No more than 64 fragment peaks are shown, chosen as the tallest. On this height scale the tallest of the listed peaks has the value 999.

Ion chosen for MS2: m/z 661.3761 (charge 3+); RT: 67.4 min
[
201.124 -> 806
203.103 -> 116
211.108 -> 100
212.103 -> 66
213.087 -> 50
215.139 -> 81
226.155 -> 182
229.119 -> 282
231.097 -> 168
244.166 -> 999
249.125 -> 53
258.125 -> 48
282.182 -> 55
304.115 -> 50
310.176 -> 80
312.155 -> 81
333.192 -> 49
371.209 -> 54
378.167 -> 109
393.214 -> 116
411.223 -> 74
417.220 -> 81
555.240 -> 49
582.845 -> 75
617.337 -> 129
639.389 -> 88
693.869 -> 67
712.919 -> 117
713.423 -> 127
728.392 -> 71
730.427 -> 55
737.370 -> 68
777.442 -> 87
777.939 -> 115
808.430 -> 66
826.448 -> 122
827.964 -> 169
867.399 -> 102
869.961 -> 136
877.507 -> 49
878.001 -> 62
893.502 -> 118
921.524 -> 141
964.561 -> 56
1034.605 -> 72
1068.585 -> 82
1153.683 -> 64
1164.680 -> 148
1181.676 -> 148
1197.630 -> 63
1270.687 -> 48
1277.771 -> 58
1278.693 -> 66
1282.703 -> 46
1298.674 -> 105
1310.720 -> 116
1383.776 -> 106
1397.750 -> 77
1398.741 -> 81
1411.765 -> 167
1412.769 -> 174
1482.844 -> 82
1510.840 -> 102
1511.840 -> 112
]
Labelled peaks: none made
Match: unassigned
Measured neutral mass: 1981.106 Da

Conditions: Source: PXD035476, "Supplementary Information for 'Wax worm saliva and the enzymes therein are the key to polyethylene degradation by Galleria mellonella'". Biological source: Galleria mellonella. The sample: material: saliva; time: larva; medium: beeswax. Proteolysis: trypsin. Instrument of acquisition: Q Exactive HF.